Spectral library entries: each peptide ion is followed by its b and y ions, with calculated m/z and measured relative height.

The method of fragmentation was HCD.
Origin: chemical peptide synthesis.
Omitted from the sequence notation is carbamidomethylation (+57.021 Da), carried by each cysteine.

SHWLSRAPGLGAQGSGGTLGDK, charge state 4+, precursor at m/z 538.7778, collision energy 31
147.113 <8.1>(y1)  216.626 <1.0>(y4++)  225.098 <52.7>(b2)  262.140 <3.6>(y2)  267.150 <1.6>(y5++)
319.161 <22.3>(y3)  324.172 <0.8>(y7++)  367.688 <4.2>(y8++)  384.201 <0.8>(b6++)  388.209 <2.9>(b11+++)
396.198 <0.9>(y9++)  411.178 <17.0>(b3)  411.888 <2.8>(b12+++)  419.720 <3.1>(b7++)  432.245 <16.7>(y4)
454.574 <1.7>(b13+++)  460.228 <2.3>(y10++)  468.246 <1.7>(b8++)  473.581 <7.0>(b14+++)  496.757 <17.1>(b9++)
524.257 <6.4>(y12++)  524.262 <6.4>(b4)  533.293 <11.1>(y5)  553.299 <21.9>(b10++)  581.311 <1.0>(y19+++)
581.809 <100.0>(b11++)  590.314 <19.1>(y6)  611.294 <1.9>(b5)  617.328 <63.6>(b12++)  647.336 <52.4>(y7)
681.357 <11.3>(b13++)  709.868 <15.9>(b14++)  734.368 <18.4>(y8)  767.395 <2.4>(b6)  791.389 <43.3>(y9)
838.432 <7.1>(b7)  919.448 <1.4>(y10)  1105.590 <1.7>(b10)  1233.649 <2.5>(b12)

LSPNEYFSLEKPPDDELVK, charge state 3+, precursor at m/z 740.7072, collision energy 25
147.113 <5.4>(y1)  201.123 <24.6>(b2)  246.181 <2.6>(y2)  359.265 <1.3>(y3)  412.219 <0.3>(b4)
456.737 <28.7>(y8++)  488.308 <4.6>(y4)  520.785 <4.9>(y9++)  585.306 <1.8>(y10++)  603.335 <3.8>(y5)
641.848 <2.3>(y11++)  685.364 <9.1>(y12++)  703.354 <24.0>(b12++)  704.325 <0.8>(b6)  758.898 <13.4>(y13++)
815.415 <5.4>(y7)  840.430 <18.4>(y14++)  851.393 <3.7>(b7)  904.951 <19.3>(y15++)  912.467 <47.0>(y8)
961.973 <27.1>(y16++)  1010.499 <100.0>(y17++)  1037.504 <0.8>(b18++)  1040.562 <5.4>(y9)  1054.015 <13.5>(y18++)
1169.605 <3.3>(y10)  1282.689 <0.8>(y11)  1369.721 <1.9>(y12)  1516.789 <1.1>(y13)

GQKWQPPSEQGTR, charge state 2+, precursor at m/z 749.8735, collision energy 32
175.119 <2.1>(y1)  186.087 <6.4>(b2)  314.182 <4.9>(b3)  333.188 <1.4>(y3)  436.217 <1.8>(y8++)
461.247 <4.8>(y4)  500.262 <12.2>(b4)  593.286 <1.6>(y10++)  628.320 <11.4>(b5)  657.333 <6.3>(y11++)
677.321 <1.3>(y6)  774.374 <7.5>(y7)  871.427 <100.0>(y8)  999.485 <20.3>(y9)  1185.565 <20.2>(y10)
1313.660 <1.4>(y11)

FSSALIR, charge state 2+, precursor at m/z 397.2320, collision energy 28
175.119 <11.1>(y1)  235.108 <15.7>(b2)  236.666 <0.2>(y4++)  280.182 <0.8>(y5++)  288.203 <7.3>(y2)
322.140 <0.3>(b3)  393.177 <0.3>(b4)  401.287 <16.2>(y3)  472.324 <17.7>(y4)  559.356 <100.0>(y5)
646.388 <84.2>(y6)

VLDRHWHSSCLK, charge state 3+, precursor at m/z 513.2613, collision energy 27
147.113 <37.2>(y1)  213.160 <17.6>(b2)  260.197 <6.4>(y2)  311.177 <5.6>(b5++)  328.187 <6.5>(b3)
366.179 <40.4>(y6++)  459.219 <25.8>(y7++)  472.746 <36.4>(b7++)  484.288 <6.8>(b4)  507.260 <100.0>(y4)
516.262 <8.8>(b8++)  527.748 <4.0>(y8++)  559.778 <3.5>(b9++)  594.292 <85.2>(y5)  605.799 <29.1>(y9++)
621.347 <48.7>(b5)  639.793 <44.1>(b10++)  663.312 <83.8>(y10++)  696.336 <23.3>(b11++)  719.854 <67.2>(y11++)
731.350 <30.3>(y6)  807.426 <30.0>(b6)  917.430 <2.8>(y7)  944.485 <3.7>(b7)

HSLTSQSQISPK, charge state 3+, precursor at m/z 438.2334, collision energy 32
147.113 <33.7>(y1)  225.098 <49.6>(b2)  244.166 <100.0>(y2)  331.198 <67.0>(y3)  338.182 <26.9>(b3)
439.230 <42.9>(b4)  444.282 <31.3>(y4)  526.262 <23.2>(b5)  572.340 <14.8>(y5)  654.321 <10.0>(b6)
659.372 <67.6>(y6)  787.431 <7.7>(y7)  869.411 <3.5>(b8)  874.463 <15.5>(y8)

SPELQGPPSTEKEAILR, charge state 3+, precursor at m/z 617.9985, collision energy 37
175.119 <51.0>(y1)  185.092 <77.3>(b2)  288.203 <11.4>(y2)  314.135 <78.2>(b3)  365.235 <6.0>(y6++)
401.287 <9.1>(y3)  427.219 <16.1>(b4)  472.324 <35.1>(y4)  480.280 <5.8>(y8++)  523.796 <7.7>(y9++)
555.277 <8.3>(b5)  572.322 <34.8>(y10++)  601.367 <52.2>(y5)  612.299 <8.4>(b6)  620.848 <100.0>(y11++)
649.359 <51.9>(y12++)  713.388 <6.6>(y13++)  729.462 <39.8>(y6)  834.452 <17.3>(y15++)  858.504 <23.8>(y7)
959.552 <22.6>(y8)  1046.584 <26.3>(y9)  1143.637 <89.4>(y10)  1240.690 <9.2>(y11)  1297.711 <12.7>(y12)

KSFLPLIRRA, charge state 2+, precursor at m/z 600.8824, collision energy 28
216.134 <12.8>(b2)  246.156 <17.9>(y2)  363.243 <20.7>(y6++)  419.785 <14.7>(y7++)  476.287 <13.2>(b4)
493.319 <32.6>(y8++)  536.835 <26.9>(y9++)  556.359 <100.0>(b9++)  725.478 <81.3>(y6)  955.609 <10.1>(b8)
985.631 <16.3>(y8)

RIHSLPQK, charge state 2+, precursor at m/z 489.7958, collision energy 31
147.113 <100.0>(y1)  247.645 <0.9>(b4++)  275.171 <1.4>(y2)  304.187 <3.5>(b5++)  352.714 <1.1>(b6++)
355.203 <4.5>(y6++)  372.224 <20.4>(y3)  407.251 <3.5>(b3)  416.743 <3.6>(b7++)  485.308 <1.0>(y4)
494.283 <6.9>(b4)  572.340 <1.1>(y5)  607.367 <40.4>(b5)  709.399 <1.8>(y6)  832.479 <8.1>(b7)

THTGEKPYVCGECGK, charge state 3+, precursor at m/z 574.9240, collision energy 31
147.113 <13.5>(y1)  239.114 <100.0>(b2)  340.162 <15.7>(b3)  364.165 <10.8>(y3)  507.256 <11.9>(b9++)
526.226 <10.8>(b5)  535.226 <35.9>(y9++)  550.229 <21.8>(y5)  599.273 <11.8>(y10++)  692.305 <36.2>(y12++)
710.260 <54.2>(y6)  742.829 <92.1>(y13++)  809.328 <26.2>(y7)  1069.444 <44.9>(y9)

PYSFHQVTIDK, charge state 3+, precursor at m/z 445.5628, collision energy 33
147.113 <100.0>(y1)  261.123 <23.3>(b2)  262.140 <80.6>(y2)  316.645 <13.0>(b5++)  348.155 <19.7>(b3)
352.203 <2.9>(y6++)  375.224 <23.1>(y3)  380.674 <52.6>(b6++)  420.732 <53.8>(y7++)  430.208 <11.2>(b7++)
476.271 <44.9>(y4)  480.732 <12.4>(b8++)  494.267 <20.5>(y8++)  495.224 <8.6>(b4)  537.783 <56.6>(y9++)
575.340 <37.1>(y5)  619.314 <64.0>(y10++)  632.283 <16.6>(b5)  703.398 <27.9>(y6)  760.341 <7.5>(b6)
840.457 <18.7>(y7)  859.410 <3.3>(b7)  987.526 <5.3>(y8)  1074.558 <4.9>(y9)